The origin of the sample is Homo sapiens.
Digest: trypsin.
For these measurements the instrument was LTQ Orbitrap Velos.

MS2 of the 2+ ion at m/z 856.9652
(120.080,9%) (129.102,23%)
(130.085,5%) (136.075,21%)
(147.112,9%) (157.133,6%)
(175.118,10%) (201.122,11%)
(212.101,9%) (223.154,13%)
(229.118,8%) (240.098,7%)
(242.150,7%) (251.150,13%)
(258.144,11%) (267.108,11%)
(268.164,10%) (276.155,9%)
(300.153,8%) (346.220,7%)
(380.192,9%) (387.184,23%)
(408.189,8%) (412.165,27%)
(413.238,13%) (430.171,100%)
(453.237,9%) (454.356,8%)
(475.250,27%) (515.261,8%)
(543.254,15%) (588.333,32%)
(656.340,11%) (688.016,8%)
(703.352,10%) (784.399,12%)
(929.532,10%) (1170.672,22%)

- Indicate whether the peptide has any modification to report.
  No, none to report.

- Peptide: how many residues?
  Residues: 14.

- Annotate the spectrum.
  129.10 is y1-H2O, 130.09 is y1-NH3, 136.08 is Imm-Y, 147.11 is y1, 201.12 is int(LD-CO), 223.15 is int(HL-CO), 229.12 is int(LD), 242.15 is int(LQ), 251.15 is int(HL), 258.14 is y2-H2O, 267.11 is int(EH), 276.16 is y2, 300.15 is int(DLA), 380.19 is int(EHL), 387.18 is y3-NH3, 412.17 is b3-H2O, 413.24 is int(LDLA), 430.17 is b3, 475.25 is y4, 515.26 is a4, 543.25 is b4, 588.33 is y5, 656.34 is b5, 784.40 is b6, 929.53 is y8, 1170.67 is y10

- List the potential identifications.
  1. YEHLLQLLDLAQEK, probability 99%

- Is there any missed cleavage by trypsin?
  Count: 0.

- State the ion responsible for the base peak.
  That's b3 at m/z 430.171, in other words the first 3 residues (YEH), charge 1+.

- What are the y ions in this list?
  y1, y2, y4, y5, y8 and y10.

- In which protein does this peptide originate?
  Periplakin (PPL, O60437), residues 597 to 610.